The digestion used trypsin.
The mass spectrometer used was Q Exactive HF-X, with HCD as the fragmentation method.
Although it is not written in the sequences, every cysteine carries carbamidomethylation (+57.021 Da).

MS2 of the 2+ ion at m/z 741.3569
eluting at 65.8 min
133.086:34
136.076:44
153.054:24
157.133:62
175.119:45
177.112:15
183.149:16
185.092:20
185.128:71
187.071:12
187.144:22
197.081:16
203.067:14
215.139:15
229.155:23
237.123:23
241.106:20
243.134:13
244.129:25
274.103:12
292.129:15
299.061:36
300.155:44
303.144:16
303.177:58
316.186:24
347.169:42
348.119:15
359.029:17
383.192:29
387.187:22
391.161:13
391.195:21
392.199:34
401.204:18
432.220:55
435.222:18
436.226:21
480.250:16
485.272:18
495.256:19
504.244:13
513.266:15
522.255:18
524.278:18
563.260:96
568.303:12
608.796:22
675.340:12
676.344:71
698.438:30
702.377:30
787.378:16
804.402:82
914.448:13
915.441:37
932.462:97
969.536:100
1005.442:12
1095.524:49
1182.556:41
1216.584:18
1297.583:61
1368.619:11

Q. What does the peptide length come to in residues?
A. A total of 12 residues.

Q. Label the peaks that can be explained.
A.
ion	m/z
y1	175.119
y2	303.177
y3	432.220
y4	563.260
y5	676.344
y6	804.402
y7	932.462
y8	1095.524
y9	1182.556
y10	1297.583
y11	1368.619
b2	185.128
b3	300.155
b4	387.187
y6-NH3	787.378
y7-H2O	914.448
y7-NH3	915.441
a2	157.133
internal-AD	187.071
internal-DS	203.067
internal-ADS	274.103
internal-YQ	292.129
Imm-Y	136.076

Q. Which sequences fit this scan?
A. LADSYQQIMEQR
Est. probability: 99%
Not ruled out: none found

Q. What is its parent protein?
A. Nascent polypeptide-associated complex subunit beta (A0A0F7SK58), residues 114 to 125.